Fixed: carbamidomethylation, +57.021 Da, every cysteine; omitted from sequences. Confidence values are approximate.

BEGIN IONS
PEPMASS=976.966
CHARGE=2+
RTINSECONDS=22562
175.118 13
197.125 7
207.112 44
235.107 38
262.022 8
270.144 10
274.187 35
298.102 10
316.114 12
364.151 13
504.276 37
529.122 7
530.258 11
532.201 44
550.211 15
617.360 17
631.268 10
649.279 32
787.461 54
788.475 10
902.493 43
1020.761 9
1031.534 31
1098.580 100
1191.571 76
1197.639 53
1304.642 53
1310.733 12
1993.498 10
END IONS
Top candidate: SFEADVLCEN(deam)GIITEVR
Probability: 0.99
Molecular formula: C83H133N21O31S; Theoretical neutral mass: 1951.9197 Da; Explained intensity: 71%; Cleavages seen: 12 of 16; Source protein: dihydropyrimidinase (TRIADDRAFT_63495, B3RL36); Location: 84-100
Assignments: {"175.118": "y1+", "207.112": "a2+", "235.107": "b2+", "274.187": "y2+", "298.102": "internal EAD-H2O", "316.114": "internal EAD", "364.151": "b3+", "504.276": "y4+", "532.201": "b5-H2O+", "550.211": "b5+", "617.360": "y5+", "631.268": "b6-H2O+", "649.279": "b6+", "787.461": "y7+", "902.493": "y8+", "1031.534": "y9+", "1191.571": "y10+", "1304.642": "y11+"}

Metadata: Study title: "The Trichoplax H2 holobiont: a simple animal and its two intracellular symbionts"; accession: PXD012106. Material from Trichoplax sp. H2 was analysed. Sample conditions: material: whole animals. Protein digestion was performed with trypsin. Spectra from Q Exactive, fragmentation method HCD.